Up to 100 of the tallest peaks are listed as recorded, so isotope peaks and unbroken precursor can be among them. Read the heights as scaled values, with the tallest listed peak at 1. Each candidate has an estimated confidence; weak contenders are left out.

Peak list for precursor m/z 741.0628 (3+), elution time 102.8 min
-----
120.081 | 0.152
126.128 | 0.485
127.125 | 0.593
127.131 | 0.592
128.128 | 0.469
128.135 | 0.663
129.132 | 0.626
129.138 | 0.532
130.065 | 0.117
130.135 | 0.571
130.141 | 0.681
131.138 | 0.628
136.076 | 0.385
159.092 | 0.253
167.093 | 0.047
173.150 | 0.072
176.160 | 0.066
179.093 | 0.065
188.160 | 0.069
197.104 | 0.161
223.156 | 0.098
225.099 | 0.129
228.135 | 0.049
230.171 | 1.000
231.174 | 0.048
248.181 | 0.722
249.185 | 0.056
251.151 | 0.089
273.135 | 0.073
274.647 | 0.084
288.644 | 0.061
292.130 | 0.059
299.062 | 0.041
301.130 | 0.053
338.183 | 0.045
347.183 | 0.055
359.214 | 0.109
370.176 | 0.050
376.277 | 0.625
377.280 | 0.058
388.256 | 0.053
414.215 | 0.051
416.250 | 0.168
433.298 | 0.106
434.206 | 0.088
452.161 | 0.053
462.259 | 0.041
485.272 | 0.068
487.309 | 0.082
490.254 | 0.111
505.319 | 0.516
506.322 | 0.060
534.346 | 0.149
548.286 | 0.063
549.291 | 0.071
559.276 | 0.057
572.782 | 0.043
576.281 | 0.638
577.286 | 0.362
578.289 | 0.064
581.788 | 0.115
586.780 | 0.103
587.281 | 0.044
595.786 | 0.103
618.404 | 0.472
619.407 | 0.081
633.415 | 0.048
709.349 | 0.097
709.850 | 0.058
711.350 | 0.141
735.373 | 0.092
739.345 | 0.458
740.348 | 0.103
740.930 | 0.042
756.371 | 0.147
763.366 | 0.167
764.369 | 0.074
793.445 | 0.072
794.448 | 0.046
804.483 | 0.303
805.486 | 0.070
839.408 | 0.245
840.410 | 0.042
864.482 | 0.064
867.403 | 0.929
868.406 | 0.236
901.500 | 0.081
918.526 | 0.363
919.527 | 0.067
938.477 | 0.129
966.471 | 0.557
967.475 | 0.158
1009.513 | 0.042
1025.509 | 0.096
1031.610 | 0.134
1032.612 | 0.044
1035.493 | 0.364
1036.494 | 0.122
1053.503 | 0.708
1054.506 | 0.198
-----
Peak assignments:
376.277 y1 +K[+229.1629]
505.319 y2 +E
618.404 y3 +L
804.483 y4 +W
918.526 y5 +N
1031.610 y6 +L
416.250 b1 +[+229.1629]-W
576.281 b2 +C[+57.0215]
739.345 b3 +Y
867.403 b4 +Q
966.471 b5 +V
1053.503 b6 +S
595.786 b7++ +H
709.349 b9++ +LN
487.309 y2-H2O
901.500 y5-NH3
1035.493 b6-H2O
586.780 b7-H2O++
388.256 a1
548.286 a2
711.350 a3
839.408 a4
938.477 a5
1025.509 a6
197.104 int(SH-CO)
223.156 int(HL-CO)
225.099 int(SH)
228.135 int(QV)
251.151 int(HL)
273.135 int(NW-CO)
292.130 int(YQ)
301.130 int(NW)
338.183 int(SHL)
414.215 int(LNW)
452.161 int(C[+57.0215]YQ)
136.076 imm(Y)
159.092 imm(W)
230.171 whole tag
126.128 tag reporter
127.125 tag reporter
127.131 tag reporter
128.128 tag reporter
128.135 tag reporter
129.132 tag reporter
129.138 tag reporter
130.135 tag reporter
130.141 tag reporter
131.138 tag reporter
231.174 whole tag 13C
377.280 y1 13C
506.322 y2 13C
577.286 b2 13C
578.289 b2 13C2
587.281 b7-H2O++ 13C
619.407 y3 13C
709.850 b9++ 13C
740.348 b3 13C
805.486 y4 13C
840.410 a4 13C
868.406 b4 13C
919.527 y5 13C
967.475 b5 13C
1032.612 y6 13C
1036.494 b6-H2O 13C
1054.506 b6 13C
Top hit: [+229.1629]-WC[+57.0215]YQVSHLNWLEK[+229.1629] 99%
PTMs: a TMT 6/10/11-plex tag on the N-terminus, carbamidomethylation on C2 and a TMT 6/10/11-plex tag on K13
Molecular formula: C98[13C]8H155N23[15N]2O25S
Monoisotopic mass: 2220.1556 Da
Bond coverage: 12 of 12
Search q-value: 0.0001
Protein match: Regulator of microtubule dynamics protein 3 (Rmdn3, Q3UJU9)
Taxon: Mus musculus
Observed mass: 2220.167 Da

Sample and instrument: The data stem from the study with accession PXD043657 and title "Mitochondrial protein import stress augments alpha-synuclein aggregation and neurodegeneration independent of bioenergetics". Species of origin: Mus musculus. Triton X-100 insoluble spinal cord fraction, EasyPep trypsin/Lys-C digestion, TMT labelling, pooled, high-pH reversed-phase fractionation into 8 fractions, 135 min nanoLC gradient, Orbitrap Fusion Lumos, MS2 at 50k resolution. Experimental condition: material: spinal cord, Triton X-100 insoluble fraction; extract: 0.5% Triton X-100 insoluble fraction. Protease for the digest: trypsin. Spectrometer: Orbitrap Fusion Lumos.